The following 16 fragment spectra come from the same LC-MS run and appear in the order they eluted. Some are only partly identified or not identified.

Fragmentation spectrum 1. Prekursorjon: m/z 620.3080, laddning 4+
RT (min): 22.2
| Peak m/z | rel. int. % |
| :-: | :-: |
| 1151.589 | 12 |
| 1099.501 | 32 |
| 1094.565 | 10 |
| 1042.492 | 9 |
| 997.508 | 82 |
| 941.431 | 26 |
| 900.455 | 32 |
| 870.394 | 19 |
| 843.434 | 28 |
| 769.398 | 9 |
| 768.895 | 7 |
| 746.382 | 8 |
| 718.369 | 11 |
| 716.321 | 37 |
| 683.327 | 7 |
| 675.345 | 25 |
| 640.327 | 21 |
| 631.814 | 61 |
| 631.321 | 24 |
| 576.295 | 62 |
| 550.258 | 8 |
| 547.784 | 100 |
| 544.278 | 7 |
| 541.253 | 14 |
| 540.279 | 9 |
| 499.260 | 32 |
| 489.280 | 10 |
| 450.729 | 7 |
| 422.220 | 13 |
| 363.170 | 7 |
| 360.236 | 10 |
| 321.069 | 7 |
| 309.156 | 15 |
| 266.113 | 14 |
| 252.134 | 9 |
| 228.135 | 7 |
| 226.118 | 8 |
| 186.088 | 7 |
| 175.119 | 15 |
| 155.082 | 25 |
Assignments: int(PG) = 155.082 | y1 = 175.119 | int(QG) = 186.088 | int(PGA) = 226.118 | int(VQ) = 228.135 | int(GPP) = 252.134 | int(GPPG) = 309.156 | y3 = 360.236 | y8^2 = 422.220 | y9^2 = 450.729 | y4 = 489.280 | y10^2 = 499.260 | b13-H2O^2 = 541.253 | y11^2 = 547.784 | b13^2 = 550.258 | y12^2 = 576.295 | y13-H2O^2 = 631.321 | y13-NH3^2 = 631.814 | y13^2 = 640.327 | y6 = 675.345 | b16-H2O^2 = 683.327 | b8 = 716.321 | y15^2 = 718.369 | y7 = 746.382 | y16^2 = 768.895 | y16^2 M+1 = 769.398 | y8 = 843.434 | b10 = 870.394 | y9 = 900.455 | b11 = 941.431 | y10 = 997.508 | b12 = 1042.492 | y11 = 1094.565 | b13 = 1099.501 | y12 = 1151.589
Rank 1: GDTGAKGEPGATGVQGPPGPAGEEGKR selected as M+1 - 99%

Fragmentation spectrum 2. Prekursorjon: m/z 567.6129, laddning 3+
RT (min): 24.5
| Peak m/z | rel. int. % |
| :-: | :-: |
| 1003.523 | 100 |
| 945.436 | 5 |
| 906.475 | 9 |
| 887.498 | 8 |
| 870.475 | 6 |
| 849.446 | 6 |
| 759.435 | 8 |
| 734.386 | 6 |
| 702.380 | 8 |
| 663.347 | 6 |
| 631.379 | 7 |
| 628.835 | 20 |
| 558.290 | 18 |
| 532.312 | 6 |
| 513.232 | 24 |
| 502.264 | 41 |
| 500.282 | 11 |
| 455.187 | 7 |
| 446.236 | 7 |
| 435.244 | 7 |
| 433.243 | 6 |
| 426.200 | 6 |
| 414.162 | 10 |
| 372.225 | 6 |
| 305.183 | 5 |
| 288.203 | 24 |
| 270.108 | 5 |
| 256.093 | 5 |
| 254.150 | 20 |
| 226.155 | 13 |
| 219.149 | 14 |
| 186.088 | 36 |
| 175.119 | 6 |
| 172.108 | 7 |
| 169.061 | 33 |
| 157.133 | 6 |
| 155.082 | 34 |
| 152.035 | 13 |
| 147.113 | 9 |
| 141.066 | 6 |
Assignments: none made
Rank 1: no confident match

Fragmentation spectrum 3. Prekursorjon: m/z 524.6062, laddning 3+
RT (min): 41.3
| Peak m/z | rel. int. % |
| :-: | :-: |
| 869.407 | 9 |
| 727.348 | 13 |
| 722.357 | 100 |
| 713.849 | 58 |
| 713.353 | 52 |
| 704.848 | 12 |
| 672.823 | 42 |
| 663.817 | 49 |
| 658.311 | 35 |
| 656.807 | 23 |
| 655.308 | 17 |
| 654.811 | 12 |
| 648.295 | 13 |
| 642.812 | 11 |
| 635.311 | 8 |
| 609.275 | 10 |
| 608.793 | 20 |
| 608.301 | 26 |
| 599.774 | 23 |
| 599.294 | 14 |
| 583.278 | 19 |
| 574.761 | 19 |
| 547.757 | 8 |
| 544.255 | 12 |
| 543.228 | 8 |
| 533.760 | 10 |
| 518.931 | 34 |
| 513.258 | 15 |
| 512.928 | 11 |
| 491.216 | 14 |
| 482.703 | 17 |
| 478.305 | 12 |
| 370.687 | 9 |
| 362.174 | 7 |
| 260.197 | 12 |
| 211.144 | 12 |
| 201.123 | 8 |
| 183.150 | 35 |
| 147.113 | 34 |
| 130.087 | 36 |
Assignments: y1-NH3 = 130.087 | y1 = 147.113 | int(SL) = 201.123 | b2-NH3 = 211.144 | y2 = 260.197 | y4 = 478.305 | b8-NH3^2 = 482.703 | b8^2 = 491.216 | p-NH3^3 = 518.931 | b9^2 = 547.757 | b10-NH3^2 = 574.761 | b10^2 = 583.278 | y10-H2O^2 = 599.294 | y10^2 = 608.301 | b11-NH3^2 = 648.295 | b11^2 = 656.807 | y11-H2O^2 = 663.817 | y11^2 = 672.823 | b12^2 = 713.353 | y12-NH3^2 = 713.849 | y12^2 = 722.357 | y7-H2O = 869.407
Rank 1: KVESLQEEIAFLK with a calcium ion in place of two protons (+37.947 Da) (unlocalised) - 90%

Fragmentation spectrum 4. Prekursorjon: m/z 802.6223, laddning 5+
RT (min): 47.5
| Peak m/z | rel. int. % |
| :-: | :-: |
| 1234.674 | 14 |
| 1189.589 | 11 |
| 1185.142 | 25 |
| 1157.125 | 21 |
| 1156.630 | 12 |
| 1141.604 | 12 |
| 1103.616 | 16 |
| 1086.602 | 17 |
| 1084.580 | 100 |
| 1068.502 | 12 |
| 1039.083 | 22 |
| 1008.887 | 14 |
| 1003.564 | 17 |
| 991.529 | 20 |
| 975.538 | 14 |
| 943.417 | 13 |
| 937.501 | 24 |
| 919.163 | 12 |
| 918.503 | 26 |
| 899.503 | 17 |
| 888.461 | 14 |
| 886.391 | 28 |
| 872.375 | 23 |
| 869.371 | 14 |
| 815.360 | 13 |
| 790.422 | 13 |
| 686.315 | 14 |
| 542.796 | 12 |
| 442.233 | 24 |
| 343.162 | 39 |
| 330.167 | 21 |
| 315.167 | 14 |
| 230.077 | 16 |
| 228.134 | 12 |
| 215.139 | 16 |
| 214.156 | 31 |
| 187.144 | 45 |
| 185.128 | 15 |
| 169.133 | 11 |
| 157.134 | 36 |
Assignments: a2 = 157.134 | b2 = 185.128 | int(TL-CO) = 187.144 | int(TL) = 215.139 | int(NL) = 228.134 | int(DGG) = 230.077 | int(ISN) = 315.167 | int(TLD) = 330.167 | int(LDGG) = 343.162 | y4 = 442.233 | y10^2 = 542.796 | y21^3 = 790.422 | b8 = 815.360 | b9-NH3 = 869.371 | b9 = 886.391 | y8 = 888.461 | y16^2 = 918.503 | y26^3 = 937.501 | y18^2 = 1003.564 | y28^3 = 1008.887 | y19^2 = 1039.083 | b11-H2O = 1068.502 | y10 = 1084.580 | y20^2 = 1103.616 | y21^2 = 1185.142 | y22^2 = 1234.674
Rank 1: AISNNEADAVTLDGGLVYEAGLKPNNLK[+57.0215]PVVAEFHGTK - 20% or AISNNEADAVTLDGGLVYEAGLK[+57.0215]PNNLKPVVAEFHGTK - 20% or none of these - 60%

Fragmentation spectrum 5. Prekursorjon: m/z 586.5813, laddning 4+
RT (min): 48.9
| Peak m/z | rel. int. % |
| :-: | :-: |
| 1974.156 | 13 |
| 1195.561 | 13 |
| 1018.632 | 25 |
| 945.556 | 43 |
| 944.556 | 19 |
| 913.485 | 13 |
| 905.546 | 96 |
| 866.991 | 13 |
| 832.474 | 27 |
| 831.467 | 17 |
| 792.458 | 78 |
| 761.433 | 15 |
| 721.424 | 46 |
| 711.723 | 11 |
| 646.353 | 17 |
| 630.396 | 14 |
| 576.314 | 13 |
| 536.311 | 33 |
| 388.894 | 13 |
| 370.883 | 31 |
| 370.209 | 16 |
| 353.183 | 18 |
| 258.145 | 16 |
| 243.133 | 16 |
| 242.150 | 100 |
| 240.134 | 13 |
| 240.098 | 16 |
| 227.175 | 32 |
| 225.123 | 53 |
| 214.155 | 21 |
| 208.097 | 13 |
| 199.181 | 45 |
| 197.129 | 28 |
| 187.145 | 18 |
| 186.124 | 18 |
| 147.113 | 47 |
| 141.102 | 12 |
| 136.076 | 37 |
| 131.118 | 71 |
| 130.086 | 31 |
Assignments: y1-NH3 = 130.086 | y1 = 147.113 | int(LL-CO) = 199.181 | a2 = 214.155 | b2-NH3 = 225.123 | int(LL) = 227.175 | b2 = 242.150 | int(LE) = 243.133 | y2-H2O = 258.145 | b3-NH3 = 353.183 | b3 = 370.209 | y4 = 536.311 | y5 = 721.424 | y6 = 792.458 | y7 = 905.546 | y8 = 1018.632
Rank 1: LQQLEDKLNNELLAK[+57.0215]FLEK - 40% or none of these - 60%

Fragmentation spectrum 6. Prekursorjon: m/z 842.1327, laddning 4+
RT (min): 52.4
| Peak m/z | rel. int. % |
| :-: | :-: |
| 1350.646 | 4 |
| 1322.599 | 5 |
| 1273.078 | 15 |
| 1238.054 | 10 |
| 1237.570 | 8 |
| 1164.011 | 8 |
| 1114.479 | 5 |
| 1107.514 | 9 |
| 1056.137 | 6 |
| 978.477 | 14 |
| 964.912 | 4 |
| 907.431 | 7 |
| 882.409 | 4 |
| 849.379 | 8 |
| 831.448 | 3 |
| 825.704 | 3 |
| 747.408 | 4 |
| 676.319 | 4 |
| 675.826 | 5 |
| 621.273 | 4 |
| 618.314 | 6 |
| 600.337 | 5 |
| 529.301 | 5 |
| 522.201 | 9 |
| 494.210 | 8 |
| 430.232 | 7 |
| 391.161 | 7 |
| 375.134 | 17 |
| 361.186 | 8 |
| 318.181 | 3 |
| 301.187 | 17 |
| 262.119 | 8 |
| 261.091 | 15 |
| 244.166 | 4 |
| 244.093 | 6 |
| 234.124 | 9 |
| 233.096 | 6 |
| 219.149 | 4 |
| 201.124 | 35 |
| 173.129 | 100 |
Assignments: a2 = 173.129 | b2 = 201.124 | int(ME-CO) = 233.096 | int(NF-CO) = 234.124 | int(EN) = 244.093 | y2 = 244.166 | int(ME) = 261.091 | int(NF) = 262.119 | y3 = 301.187 | int(FVA) = 318.181 | int(NFV) = 361.186 | int(MEN) = 375.134 | int(ENF) = 391.161 | y4 = 430.232 | int(MENF) = 522.201 | y5 = 529.301 | y6 = 600.337 | y11^2 = 618.314 | y12^2 = 675.826 | y7 = 747.408 | y8 = 907.431 | y9 = 978.477 | y10 = 1107.514 | y19^2 = 1114.479 | y20^2 = 1164.011 | y22^2 = 1273.078 | y23^2 = 1322.599 | y12 = 1350.646
Rank 1: TVMENFVAFVDK[+57.0215]C[+57.0215]C[+57.0215]AADDKEAC[+57.0215]FAVEGPK - 60% or TVMENFVAFVDKC[+57.0215]C[+57.0215]AAD[+57.0215]DKEAC[+57.0215]FAVEGPK - 5% or TVMENFVAFVD[+57.0215]KC[+57.0215]C[+57.0215]AADDKEAC[+57.0215]FAVEGPK - 5% or none of these - 30%

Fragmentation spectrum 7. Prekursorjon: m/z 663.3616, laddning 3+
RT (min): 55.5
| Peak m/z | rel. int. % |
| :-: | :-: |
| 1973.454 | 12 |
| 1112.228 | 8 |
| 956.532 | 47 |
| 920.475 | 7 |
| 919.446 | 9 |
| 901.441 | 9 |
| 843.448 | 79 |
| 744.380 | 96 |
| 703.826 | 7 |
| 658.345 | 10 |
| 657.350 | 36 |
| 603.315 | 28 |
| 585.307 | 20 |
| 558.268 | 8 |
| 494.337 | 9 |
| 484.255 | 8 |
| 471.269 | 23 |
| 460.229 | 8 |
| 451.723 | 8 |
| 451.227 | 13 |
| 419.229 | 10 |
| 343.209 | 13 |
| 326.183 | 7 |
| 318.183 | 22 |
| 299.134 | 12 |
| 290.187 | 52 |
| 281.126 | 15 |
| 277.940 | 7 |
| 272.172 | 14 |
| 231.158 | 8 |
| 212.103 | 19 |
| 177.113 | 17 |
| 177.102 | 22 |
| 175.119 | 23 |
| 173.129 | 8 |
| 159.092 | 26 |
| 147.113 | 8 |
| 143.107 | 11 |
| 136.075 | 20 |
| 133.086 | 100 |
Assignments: immonium W = 159.092 | y1 = 175.119 | a1 = 177.102 | int(PN) = 212.103 | y2 = 272.172 | int(PNS-H2O) = 281.126 | a2 = 290.187 | int(PNS) = 299.134 | b2 = 318.183 | y3-NH3 = 326.183 | y3 = 343.209 | b3 = 419.229 | y4 = 471.269 | b5-H2O = 603.315 | y5 = 657.350 | y6 = 744.380 | y7 = 843.448 | b8-H2O = 901.441 | b8 = 919.446 | y8 = 956.532
Rank 1: [+57.0215]-FLTTTPNSLLVSWQAPR - 65% or none of these - 35%

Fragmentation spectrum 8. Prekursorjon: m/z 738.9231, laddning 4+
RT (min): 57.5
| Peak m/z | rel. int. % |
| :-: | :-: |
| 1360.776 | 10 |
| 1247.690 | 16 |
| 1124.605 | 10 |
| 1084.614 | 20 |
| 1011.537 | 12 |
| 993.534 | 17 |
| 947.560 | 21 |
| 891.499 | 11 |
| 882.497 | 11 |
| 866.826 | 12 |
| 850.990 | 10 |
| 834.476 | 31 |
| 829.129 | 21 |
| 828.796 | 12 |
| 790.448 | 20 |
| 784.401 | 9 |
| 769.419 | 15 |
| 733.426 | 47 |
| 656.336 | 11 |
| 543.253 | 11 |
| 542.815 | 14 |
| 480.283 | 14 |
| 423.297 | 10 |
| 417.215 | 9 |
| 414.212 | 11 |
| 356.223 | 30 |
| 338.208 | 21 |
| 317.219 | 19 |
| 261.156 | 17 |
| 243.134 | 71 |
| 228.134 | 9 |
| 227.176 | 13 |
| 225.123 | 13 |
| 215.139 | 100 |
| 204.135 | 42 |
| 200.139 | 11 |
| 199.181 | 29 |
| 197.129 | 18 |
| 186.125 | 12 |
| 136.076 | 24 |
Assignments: immonium Y = 136.076 | y2-H2O = 186.125 | int(LL-CO) = 199.181 | int(NI-CO) = 200.139 | y2 = 204.135 | a2 = 215.139 | b2-H2O = 225.123 | int(LL) = 227.176 | int(NI) = 228.134 | b2 = 243.134 | y3 = 317.219 | b3-H2O = 338.208 | b3 = 356.223 | int(LYH) = 414.212 | int(PGVY) = 417.215 | y4 = 480.283 | y10^2 = 542.815 | y7 = 733.426 | y22^3 = 828.796 | y22^3 M+1 = 829.129 | y8 = 834.476 | y15^2 = 850.990 | y9 = 947.560 | b9-H2O = 993.534 | b9 = 1011.537 | y10 = 1084.614 | y11 = 1247.690 | y12 = 1360.776
Rank 1: ELLIGDK[+57.0215]NALQNIILYHLTPGVYIGK - 65% or ELLIGD[+57.0215]KNALQNIILYHLTPGVYIGK - 10% or none of these - 25%

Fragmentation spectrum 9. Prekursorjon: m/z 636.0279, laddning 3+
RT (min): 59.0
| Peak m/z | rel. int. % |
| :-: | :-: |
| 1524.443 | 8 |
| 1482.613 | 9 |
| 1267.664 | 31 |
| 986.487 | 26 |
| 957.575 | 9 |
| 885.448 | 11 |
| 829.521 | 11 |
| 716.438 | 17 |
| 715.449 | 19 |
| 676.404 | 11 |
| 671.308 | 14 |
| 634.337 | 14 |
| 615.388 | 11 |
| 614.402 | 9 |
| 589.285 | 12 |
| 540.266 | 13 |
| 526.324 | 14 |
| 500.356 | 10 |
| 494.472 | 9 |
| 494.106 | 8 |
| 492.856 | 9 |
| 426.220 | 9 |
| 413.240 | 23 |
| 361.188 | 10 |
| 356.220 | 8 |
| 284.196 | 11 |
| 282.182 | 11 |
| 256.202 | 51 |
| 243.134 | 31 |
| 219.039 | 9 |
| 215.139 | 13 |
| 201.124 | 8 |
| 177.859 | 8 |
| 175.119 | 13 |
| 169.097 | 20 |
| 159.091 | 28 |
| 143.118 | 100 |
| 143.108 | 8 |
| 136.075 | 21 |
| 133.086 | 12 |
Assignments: a1 = 143.118 | int(PA) = 169.097 | y1 = 175.119 | int(LT) = 215.139 | int(LE) = 243.134 | a2 = 256.202 | int(LPA) = 282.182 | b2 = 284.196 | int(LEL) = 356.220 | b3 = 413.240 | y3 = 426.220 | b4 = 526.324 | y4 = 540.266 | y11^2 = 634.337 | y5 = 671.308 | y7 = 885.448 | y8 = 986.487 | y11 = 1267.664
Rank 1: [+57.0215]-ILELLPALTTLMNHNR - 70% or none of these - 30%

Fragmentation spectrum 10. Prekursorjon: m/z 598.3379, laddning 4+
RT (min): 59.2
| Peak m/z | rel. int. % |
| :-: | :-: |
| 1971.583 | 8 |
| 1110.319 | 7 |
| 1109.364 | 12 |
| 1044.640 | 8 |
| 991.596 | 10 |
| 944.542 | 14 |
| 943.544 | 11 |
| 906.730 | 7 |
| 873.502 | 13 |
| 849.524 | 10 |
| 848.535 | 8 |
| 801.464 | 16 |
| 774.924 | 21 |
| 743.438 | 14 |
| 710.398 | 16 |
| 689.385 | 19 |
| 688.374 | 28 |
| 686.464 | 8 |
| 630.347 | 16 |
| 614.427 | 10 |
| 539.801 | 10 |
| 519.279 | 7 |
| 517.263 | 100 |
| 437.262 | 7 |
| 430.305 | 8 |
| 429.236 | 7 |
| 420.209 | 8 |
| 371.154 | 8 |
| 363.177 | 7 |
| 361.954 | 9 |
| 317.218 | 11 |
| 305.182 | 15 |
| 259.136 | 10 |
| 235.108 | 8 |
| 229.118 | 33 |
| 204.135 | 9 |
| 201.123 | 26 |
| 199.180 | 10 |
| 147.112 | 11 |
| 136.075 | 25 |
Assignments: y1 = 147.112 | a2 = 201.123 | b2 = 229.118 | y5^2 = 259.136 | y3 = 305.182 | int(PDSA) = 371.154 | y4 = 420.209 | b4 = 429.236 | y5 = 517.263 | b10^2 = 539.801 | y6 = 630.347 | b13^2 = 710.398 | y7 = 743.438 | b14^2 = 774.924
Rank 1: DIVTKN[+0.9840]GVIHLIDEVLIPDSAK - 90%

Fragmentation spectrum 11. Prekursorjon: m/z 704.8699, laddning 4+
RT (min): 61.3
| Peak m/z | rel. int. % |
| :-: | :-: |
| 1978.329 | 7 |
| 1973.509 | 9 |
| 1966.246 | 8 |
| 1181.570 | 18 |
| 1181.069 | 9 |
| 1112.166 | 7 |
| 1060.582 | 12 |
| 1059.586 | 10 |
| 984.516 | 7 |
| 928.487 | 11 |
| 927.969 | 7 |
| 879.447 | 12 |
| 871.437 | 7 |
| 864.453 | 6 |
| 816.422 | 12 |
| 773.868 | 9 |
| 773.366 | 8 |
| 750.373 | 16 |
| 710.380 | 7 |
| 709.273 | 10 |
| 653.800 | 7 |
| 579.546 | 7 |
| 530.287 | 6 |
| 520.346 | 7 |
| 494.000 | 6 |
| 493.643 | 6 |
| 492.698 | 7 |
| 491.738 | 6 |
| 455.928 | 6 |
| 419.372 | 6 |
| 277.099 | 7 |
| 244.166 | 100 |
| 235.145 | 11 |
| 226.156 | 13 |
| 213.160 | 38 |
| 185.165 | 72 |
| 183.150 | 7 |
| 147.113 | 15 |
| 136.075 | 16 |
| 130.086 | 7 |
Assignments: y1-NH3 = 130.086 | immonium Y = 136.075 | y1 = 147.113 | a2 = 185.165 | b2 = 213.160 | y2-H2O = 226.156 | y2 = 244.166 | y9^2 = 530.287 | y6 = 750.373 | b13^2 = 773.366 | b13^2 M+1 = 773.868 | b15^2 = 879.447 | b16^2 = 927.969 | b17^2 = 984.516 | y9 = 1059.586 | y9 M+1 = 1060.582 | y20-NH3^2 = 1181.069 | y20-NH3^2 M+1 = 1181.570
Rank 1: IVLLDESFHPLNELVPLVYVEDPK, carrying a calcium ion in place of two protons (+37.947 Da) at an undetermined site - 40% or none of these - 60%

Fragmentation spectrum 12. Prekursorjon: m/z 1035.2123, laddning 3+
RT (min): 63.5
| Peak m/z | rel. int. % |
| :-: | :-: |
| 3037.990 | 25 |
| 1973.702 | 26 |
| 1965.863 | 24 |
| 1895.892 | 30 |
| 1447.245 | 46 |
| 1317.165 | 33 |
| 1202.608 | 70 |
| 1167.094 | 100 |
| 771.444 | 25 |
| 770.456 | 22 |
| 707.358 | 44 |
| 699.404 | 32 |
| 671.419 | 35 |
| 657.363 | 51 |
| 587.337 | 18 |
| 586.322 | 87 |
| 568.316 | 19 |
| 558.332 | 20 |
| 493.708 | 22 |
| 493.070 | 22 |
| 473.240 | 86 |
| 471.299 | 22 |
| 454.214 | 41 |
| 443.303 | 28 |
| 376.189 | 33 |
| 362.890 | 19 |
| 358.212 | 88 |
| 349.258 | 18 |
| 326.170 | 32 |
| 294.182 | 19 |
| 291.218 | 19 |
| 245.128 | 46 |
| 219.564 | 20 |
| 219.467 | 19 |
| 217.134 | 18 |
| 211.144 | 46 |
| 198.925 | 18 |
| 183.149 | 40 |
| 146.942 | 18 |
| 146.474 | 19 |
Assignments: a2 = 183.149 | b2 = 211.144 | int(PF-CO) = 217.134 | int(PF) = 245.128 | y2 = 294.182 | int(PLD) = 326.170 | b3 = 358.212 | int(FLD) = 376.189 | a4 = 443.303 | y3 = 454.214 | b4 = 471.299 | int(PFLD) = 473.240 | a5 = 558.332 | b5-H2O = 568.316 | b5 = 586.322 | int(PFLDIA) = 657.363 | a6 = 671.419 | b6 = 699.404 | y6 = 707.358 | b7 = 770.456 | y21^2 = 1167.094 | y22^2 = 1202.608
Rank 1: LPFLDIAPLDIGGADQEFRVEVGPVC[+57.0215]FK selected as M+1 - 90%

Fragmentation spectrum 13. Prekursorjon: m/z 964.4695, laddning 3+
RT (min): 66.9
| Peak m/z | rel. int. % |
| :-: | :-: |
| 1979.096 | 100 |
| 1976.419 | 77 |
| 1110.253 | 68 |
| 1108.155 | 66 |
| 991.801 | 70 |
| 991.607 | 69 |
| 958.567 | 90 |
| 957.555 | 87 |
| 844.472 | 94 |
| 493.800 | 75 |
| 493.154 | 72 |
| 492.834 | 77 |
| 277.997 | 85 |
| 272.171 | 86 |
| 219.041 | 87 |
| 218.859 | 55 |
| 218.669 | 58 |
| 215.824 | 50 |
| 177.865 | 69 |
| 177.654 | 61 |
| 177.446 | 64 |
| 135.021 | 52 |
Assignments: y2 = 272.171 | y7 = 844.472 | y8 = 957.555 | y8 M+1 = 958.567
Rank 1: LYDNPWHC[+57.0215]TC[+57.0215]ELETLISMLQIPR selected as M+2 - 60% or none of these - 40%

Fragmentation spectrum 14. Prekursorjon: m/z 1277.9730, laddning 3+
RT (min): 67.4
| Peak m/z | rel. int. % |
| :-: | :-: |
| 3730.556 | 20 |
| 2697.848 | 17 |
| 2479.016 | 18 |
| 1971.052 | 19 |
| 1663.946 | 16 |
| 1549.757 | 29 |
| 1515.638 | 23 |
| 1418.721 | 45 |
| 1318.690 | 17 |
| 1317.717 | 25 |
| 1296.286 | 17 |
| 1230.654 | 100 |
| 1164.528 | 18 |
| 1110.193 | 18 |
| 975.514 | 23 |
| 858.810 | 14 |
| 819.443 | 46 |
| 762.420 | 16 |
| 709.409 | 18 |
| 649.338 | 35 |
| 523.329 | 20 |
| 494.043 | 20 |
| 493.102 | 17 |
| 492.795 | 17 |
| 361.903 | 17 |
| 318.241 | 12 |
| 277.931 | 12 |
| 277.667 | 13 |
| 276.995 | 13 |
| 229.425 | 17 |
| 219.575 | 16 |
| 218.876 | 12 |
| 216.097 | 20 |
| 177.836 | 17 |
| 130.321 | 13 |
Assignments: b2 = 216.097 | y6 = 649.338 | y7 = 762.420 | y8 = 819.443 | y10 = 975.514 | b11 = 1164.528 | y13 = 1230.654 | y15 = 1418.721 | y16 = 1549.757
Rank 1: SQAPEGYFGNIYSTPLALQMLMTSPASGVGLGTAC[+57.0215]IK selected as M+1 - 90%

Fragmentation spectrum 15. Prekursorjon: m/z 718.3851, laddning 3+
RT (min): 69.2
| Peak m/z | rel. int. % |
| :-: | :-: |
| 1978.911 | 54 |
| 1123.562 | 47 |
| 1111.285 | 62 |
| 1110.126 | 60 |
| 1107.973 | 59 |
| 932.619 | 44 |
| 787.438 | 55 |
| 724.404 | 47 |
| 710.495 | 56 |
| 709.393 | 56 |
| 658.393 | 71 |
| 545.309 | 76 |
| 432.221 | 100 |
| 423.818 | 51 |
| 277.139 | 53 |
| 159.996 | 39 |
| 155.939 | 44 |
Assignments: y4 = 432.221 | y5 = 545.309 | y6 = 658.393 | y7 = 787.438 | b9 = 1123.562
Rank 1: LDFLETQLYELEILAADR selected as M+1 - 90%

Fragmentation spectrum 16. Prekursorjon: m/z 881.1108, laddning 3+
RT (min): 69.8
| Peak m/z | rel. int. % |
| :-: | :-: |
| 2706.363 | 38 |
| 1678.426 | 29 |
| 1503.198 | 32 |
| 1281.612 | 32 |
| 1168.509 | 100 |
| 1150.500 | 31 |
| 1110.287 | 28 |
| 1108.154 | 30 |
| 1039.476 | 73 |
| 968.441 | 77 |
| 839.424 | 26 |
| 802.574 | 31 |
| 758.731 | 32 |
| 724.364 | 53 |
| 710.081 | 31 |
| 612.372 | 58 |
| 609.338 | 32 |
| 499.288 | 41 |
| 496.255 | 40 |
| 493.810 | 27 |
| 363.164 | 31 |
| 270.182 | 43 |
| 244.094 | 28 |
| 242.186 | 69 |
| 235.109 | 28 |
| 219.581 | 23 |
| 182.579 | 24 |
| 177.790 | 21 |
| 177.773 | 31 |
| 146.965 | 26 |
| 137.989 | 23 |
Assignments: int(SF) = 235.109 | a2 = 242.186 | int(QD) = 244.094 | b2 = 270.182 | y4 = 496.255 | b4 = 499.288 | y5 = 609.338 | b5 = 612.372 | y6 = 724.364 | y8 = 968.441 | y9 = 1039.476 | y10-H2O = 1150.500 | y10 = 1168.509 | y11 = 1281.612
Rank 1: [+57.0215]-VLTQIGTSIQDFLEAEDDLSSFR - 40% or none of these - 60%

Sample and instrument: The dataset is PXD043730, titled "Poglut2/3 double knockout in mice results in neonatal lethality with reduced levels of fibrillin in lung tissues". Sampled organism(s): Mus musculus. The proteins underwent trypsin digestion. Fragmentation: HCD; instrument: Q Exactive.